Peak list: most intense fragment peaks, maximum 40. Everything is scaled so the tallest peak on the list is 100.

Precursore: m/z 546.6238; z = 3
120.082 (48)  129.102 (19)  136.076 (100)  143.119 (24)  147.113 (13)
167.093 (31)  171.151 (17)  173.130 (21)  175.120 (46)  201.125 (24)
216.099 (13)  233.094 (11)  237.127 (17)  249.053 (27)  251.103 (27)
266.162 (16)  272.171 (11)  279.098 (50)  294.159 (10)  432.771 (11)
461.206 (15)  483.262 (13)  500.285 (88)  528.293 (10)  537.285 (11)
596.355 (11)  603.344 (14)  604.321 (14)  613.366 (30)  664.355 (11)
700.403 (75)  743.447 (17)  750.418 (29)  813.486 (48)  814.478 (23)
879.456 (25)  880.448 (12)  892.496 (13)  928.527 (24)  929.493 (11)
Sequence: H(+57.02)VQLSHEFESLVR
Chance of being right: 30%
Neutral mass: 1636.850 Da
Assigned peaks:
120.082	Imm-F
167.093	a1
175.120	y1
266.162	a2
294.159	b2
603.344	y5
604.321	b5-H2O
750.418	y6
879.456	y7

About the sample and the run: The sample was sourced from Homo sapiens. Experimental condition: material: kidney biopsy, formalin-fixed paraffin-embedded; clinical group: focal segmental glomerulosclerosis (children). The peptides result from digestion with trypsin. Fragmentation was carried out by HCD, with Q Exactive HF as the instrument.